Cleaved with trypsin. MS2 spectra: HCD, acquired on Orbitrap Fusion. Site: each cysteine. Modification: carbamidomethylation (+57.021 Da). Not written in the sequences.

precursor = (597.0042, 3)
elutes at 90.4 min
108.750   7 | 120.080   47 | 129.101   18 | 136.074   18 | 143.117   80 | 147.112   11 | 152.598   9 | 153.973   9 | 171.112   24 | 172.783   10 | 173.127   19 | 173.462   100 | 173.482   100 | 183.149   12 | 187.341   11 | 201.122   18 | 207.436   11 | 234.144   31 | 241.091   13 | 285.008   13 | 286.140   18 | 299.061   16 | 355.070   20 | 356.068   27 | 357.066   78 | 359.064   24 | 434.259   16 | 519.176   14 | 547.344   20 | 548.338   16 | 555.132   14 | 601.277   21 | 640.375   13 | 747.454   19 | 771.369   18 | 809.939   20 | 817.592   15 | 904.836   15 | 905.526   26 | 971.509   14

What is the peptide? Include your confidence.
1. GIDLDKEISASLLSLSK	near certain

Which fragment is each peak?
129.101  y1-H2O
143.117  a2
147.112  y1
171.112  b2
234.144  y2
286.140  b3
434.259  y4
547.344  y5
747.454  y7
809.939  y15²⁺
905.526  y9
971.509  b9

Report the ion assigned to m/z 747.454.
Identity of m/z 747.454: y7 - the last 7 residues (SLLSLSK), charge 1+.

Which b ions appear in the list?
b2, b3 and b9.